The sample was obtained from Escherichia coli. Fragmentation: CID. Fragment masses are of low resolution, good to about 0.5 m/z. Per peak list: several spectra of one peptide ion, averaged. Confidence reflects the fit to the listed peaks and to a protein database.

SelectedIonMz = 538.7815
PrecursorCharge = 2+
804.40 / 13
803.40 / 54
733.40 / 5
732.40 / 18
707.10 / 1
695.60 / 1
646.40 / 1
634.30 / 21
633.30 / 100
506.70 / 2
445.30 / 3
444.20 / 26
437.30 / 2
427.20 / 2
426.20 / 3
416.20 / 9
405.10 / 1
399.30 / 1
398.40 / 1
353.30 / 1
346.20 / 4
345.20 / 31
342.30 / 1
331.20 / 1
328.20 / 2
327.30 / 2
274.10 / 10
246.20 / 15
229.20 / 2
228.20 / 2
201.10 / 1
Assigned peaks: 246.20 is a_2+, 274.10 is b_2+, 327.30 is b_3-H2O+, 345.20 is b_3+, 416.20 is a_4+, 426.20 is b_4-H2O+, 444.20 is b_4+, 445.30 is b_4+ isotope, 633.30 is y_5+, 634.30 is y_5+ isotope, 732.40 is y_6+, 733.40 is y_6+ isotope, 803.40 is y_7+, 804.40 is y_7+ isotope
Best candidate: C[+57.0215]IAVPVFDR - confident, 99%
PTMs: carbamidomethylation on C1; Monoisotopic mass: 1075.5485 Da; Bond coverage: 3 of 8; Protein: HTH-type transcriptional regulator KdgR (kdgR, P76268); Taxon: Escherichia coli; Order taken from the database: C1-I2, P5-R9